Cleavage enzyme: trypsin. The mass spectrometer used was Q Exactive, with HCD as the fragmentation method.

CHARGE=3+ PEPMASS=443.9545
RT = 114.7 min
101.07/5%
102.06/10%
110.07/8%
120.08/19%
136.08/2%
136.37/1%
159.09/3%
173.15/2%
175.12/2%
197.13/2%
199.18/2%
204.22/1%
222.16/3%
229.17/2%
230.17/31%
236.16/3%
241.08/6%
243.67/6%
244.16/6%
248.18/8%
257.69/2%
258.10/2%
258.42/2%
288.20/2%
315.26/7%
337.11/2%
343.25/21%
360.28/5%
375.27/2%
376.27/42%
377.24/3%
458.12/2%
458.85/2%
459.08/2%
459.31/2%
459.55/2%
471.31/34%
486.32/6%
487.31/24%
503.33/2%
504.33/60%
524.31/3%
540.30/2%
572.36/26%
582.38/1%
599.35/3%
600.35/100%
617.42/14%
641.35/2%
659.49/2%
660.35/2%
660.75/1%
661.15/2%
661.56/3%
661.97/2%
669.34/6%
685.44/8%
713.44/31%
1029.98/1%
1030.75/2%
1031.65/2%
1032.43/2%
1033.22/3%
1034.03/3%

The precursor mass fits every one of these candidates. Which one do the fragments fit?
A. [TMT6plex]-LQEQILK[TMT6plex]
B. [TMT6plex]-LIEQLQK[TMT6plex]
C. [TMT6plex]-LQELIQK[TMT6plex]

The answer is C, [TMT6plex]-LQELIQK[TMT6plex]. Matched ions (b and y): 4 for A, 5 for B and 7 for C.

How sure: 0.85
Other candidates: [TMT6plex]-LQEILQK[TMT6plex], 0.10
Interpreted peaks under the best match: y1 +K[TMT6plex] at 376.27, y2 +Q at 504.33, y3 +I at 617.42, b1 +[TMT6plex]-L at 343.25, b2 +Q at 471.31, b3 +E at 600.35, b4 +L at 713.44, y2-H2O at 486.32, y2-NH3 at 487.31, y2-NH3^2 at 244.16, a1 at 315.26, a3 at 572.36, a4 at 685.44, imm. Q at 101.07, imm. E at 102.06, tag ion at 230.17